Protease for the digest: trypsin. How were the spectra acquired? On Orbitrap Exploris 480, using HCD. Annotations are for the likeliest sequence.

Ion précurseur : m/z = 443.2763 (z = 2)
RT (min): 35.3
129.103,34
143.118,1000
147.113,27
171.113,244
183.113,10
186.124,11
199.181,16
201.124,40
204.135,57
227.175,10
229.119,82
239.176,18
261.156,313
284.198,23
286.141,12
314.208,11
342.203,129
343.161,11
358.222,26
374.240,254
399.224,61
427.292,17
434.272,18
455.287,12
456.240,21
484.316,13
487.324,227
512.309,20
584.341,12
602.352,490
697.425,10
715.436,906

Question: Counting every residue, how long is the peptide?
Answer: It has 9 residues.

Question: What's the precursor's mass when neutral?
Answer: A neutral mass of 884.538 Da follows from (m/z − 1.00728) × 2.

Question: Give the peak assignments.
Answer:
- y1 +K, 147.113
- y2 +G, 204.135
- y3 +G, 261.156
- y4 +I, 374.240
- y5 +I, 487.324
- y6 +D, 602.352
- y7 +L, 715.436
- y7^2, 358.222
- b2 +GI, 171.113
- b3 +L, 284.198
- b4 +D, 399.224
- b5 +I, 512.309
- y1-H2O, 129.103
- y2-H2O, 186.124
- y6-H2O, 584.341
- y7-H2O, 697.425
- a2, 143.118
- a5, 484.316
- prec-H2O^2, 434.272
- internal IL-CO, 199.181
- internal LD-CO, 201.124
- internal IL, 227.175
- internal LD, 229.119
- internal ILD, 342.203
- internal ILDI, 455.287

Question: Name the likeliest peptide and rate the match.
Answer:
1. GILDIIGGK, 99%

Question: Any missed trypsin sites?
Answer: The peptide contains none.

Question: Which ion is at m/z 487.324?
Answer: m/z 487.324: y5, the last 5 residues (IIGGK), charge 1+.

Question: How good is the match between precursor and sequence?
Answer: Calc. m/z 443.2738, error +5.6 ppm.

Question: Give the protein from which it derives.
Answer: inorganic diphosphatase (ppaC, Q6M0Q0, Methanococcus maripaludis), residues 120 to 128.